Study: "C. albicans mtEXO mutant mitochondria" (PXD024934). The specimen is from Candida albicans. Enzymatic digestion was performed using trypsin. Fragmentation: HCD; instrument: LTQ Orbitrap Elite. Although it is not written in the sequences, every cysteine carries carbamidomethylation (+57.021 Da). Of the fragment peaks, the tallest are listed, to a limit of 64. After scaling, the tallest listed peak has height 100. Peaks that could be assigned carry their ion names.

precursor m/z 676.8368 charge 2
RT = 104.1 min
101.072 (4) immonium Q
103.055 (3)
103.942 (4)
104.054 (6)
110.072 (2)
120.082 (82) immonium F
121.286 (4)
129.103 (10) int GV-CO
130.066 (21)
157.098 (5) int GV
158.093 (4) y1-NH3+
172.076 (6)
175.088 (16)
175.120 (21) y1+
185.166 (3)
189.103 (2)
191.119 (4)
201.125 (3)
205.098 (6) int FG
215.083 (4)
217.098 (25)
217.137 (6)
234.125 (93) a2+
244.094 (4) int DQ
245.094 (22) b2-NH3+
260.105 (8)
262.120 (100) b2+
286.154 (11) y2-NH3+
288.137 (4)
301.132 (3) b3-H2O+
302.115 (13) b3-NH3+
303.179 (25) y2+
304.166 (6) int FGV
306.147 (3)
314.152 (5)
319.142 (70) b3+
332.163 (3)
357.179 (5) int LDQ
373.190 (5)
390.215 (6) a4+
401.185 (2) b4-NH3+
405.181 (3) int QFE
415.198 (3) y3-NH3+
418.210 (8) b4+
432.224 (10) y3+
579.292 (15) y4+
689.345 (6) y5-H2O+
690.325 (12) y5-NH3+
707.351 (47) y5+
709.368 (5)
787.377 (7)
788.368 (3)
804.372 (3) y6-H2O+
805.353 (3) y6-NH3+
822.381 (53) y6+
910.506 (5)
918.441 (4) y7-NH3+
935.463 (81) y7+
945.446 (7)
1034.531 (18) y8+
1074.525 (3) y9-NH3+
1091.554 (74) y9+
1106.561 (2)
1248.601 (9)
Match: NFGVLDQFEQR [almost certain]
Matched intensity: 83%; Bonds covered: 9 of 10; Taxon: Candida albicans; Neutral mass: 1351.659 Da